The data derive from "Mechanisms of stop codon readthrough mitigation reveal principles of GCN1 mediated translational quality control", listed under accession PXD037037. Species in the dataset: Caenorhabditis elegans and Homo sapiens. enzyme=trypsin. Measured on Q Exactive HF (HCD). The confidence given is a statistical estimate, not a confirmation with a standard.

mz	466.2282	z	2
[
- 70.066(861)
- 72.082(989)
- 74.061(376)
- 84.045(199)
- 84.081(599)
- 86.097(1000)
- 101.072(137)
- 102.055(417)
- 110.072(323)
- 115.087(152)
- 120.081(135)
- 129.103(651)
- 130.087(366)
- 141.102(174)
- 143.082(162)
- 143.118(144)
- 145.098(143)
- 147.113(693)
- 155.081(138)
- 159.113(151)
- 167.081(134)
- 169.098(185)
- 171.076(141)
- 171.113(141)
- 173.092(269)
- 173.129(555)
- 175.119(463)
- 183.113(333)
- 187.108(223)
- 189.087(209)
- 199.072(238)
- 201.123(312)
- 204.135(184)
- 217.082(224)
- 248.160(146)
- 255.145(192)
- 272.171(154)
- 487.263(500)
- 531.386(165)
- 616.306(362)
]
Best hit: ESVEGASPR
Chance of being right: 0.99
Close rivals: nothing close
Mods: none | Formula: C37H62N12O16 | Theoretical neutral mass: 930.4407 Da | Precursor error: +1.3 ppm | Matched intensity: 37% | Bonds covered: 5 of 8 | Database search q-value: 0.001
Annotated peaks: 70.066 is P immonium | 72.082 is V immonium | 84.045 is E-H2O immonium | 102.055 is a1 | 175.119 is y1 | 189.087 is a2 | 199.072 is b2-H2O | 217.082 is b2 | 255.145 is y2-NH3 | 272.171 is y2 | 487.263 is y5 | 616.306 is y6